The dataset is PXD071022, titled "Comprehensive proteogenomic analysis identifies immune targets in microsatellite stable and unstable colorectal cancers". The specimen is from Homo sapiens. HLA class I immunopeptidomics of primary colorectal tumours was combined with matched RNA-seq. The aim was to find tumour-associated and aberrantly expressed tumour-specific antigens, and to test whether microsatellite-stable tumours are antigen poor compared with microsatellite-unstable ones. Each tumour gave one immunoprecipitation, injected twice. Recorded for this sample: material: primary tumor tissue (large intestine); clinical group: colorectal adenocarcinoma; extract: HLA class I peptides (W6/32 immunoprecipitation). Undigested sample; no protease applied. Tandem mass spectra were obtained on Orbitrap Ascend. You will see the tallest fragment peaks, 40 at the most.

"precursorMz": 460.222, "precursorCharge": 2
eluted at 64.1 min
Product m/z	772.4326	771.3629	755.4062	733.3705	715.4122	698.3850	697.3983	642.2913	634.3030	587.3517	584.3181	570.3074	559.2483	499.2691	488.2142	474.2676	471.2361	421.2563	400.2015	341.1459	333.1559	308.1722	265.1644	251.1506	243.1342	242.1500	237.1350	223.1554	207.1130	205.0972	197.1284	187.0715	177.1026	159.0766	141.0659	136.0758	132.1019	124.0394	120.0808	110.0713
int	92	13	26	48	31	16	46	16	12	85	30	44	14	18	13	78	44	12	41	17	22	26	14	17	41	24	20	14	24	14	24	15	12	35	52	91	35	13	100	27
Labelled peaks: [(400.2015, "y(3)+ +HIM"), (499.2691, "y(4)+ +V"), (570.3074, "y(5)+ +A"), (733.3705, "y(6)+ +Y"), (187.0715, "b(2)+ +GE"), (159.0766, "a(2)+"), (308.1722, "internal-AVH"), (421.2563, "internal-AVHI"), (471.2361, "internal-YAVH"), (110.0713, "H immonium"), (136.0758, "Y immonium")]
Best hit: GEYAVHIM, 0.99
PTMs: none | Formula: C41H62N10O12S | Calculated mass: 918.4269 Da | Cleavages seen: 4 of 7 | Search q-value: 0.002 | Source protein: Filamin-B (FLNB, O75369) | Protein positions: 614-621 | Taxon: Homo sapiens | Precursor neutral mass: 918.429 Da